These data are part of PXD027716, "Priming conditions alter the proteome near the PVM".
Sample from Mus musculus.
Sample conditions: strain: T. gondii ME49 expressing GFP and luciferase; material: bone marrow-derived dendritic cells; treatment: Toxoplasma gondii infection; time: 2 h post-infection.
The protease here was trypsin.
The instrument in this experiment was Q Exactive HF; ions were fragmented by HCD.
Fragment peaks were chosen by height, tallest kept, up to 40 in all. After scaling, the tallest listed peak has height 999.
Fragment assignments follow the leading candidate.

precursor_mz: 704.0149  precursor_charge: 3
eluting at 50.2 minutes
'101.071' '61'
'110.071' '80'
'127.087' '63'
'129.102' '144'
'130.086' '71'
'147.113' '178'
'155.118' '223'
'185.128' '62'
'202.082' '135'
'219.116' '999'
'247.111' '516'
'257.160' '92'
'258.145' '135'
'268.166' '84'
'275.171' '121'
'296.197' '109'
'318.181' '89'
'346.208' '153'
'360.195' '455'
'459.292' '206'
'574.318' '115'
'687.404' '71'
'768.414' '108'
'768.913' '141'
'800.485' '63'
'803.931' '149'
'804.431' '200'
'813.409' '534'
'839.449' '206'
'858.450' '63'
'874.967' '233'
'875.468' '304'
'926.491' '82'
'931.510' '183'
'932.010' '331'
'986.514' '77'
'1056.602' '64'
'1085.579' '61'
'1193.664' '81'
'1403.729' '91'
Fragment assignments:
y1+ 147.113
y7+ 858.450
y8+ 986.514
y9+ 1085.579
b2+ 202.082
y1-H2O+ 129.102
y1-NH3+ 130.086
immonium Q 101.071
immonium H 110.071
Candidate peptides:
* SNSEM[+15.9949]SFILVQSHM[+15.9949]NLLK: very likely, 90%
PTMs: oxidation on M5 and oxidation on M14; Chemical formula: C90H148N24O30S2; Monoisotopic mass: 2109.0235 Da; Precursor error: -0.3 ppm; Explained intensity: 12%; Protein's organism: Mus musculus; Measured neutral mass: 2109.023 Da
Apparently also in the isolation window: M[+15.9949]VLAAAGGVEHQQLLDLAQK (3+, m/z 703.38): b2+ 247.111, y2+ 275.171, y3+ 346.208, b3+ 360.195, y4+ 459.292, y5+ 574.318, y6+ 687.404, y7+ 800.485, y9+ 1056.602, y10+ 1193.664